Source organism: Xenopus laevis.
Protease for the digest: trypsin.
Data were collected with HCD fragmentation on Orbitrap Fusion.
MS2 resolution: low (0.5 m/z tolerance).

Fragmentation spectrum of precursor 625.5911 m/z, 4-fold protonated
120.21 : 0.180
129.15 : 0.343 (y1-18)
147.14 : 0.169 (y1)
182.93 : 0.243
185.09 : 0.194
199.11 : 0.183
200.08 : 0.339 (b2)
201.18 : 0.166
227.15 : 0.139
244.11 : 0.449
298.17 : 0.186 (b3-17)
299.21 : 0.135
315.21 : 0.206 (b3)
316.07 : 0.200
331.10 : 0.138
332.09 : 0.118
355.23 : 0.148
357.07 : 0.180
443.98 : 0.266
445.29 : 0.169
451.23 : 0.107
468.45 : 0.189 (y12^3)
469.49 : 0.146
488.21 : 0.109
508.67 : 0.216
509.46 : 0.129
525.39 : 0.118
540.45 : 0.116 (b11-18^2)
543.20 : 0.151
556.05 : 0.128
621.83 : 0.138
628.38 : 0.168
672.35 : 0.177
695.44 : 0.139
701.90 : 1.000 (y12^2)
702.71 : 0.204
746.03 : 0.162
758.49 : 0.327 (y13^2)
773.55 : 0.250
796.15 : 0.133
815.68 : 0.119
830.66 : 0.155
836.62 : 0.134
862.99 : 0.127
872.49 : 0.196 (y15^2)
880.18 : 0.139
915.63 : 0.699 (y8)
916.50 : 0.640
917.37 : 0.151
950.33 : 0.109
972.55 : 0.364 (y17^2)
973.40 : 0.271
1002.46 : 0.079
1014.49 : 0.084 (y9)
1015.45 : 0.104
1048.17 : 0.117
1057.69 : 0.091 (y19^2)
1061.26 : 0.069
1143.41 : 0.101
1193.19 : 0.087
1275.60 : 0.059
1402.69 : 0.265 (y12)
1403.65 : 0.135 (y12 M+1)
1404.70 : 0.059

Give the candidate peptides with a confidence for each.
#1 AQDAGLLSDIIPYKVPGRETVEK 99%

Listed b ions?
b2 and b3.

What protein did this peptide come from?
Trifunctional enzyme subunit beta, mitochondrial (hadhb.S, Q7ZTL0), residues 251 to 273 (not unique: other genes encoding it, 1).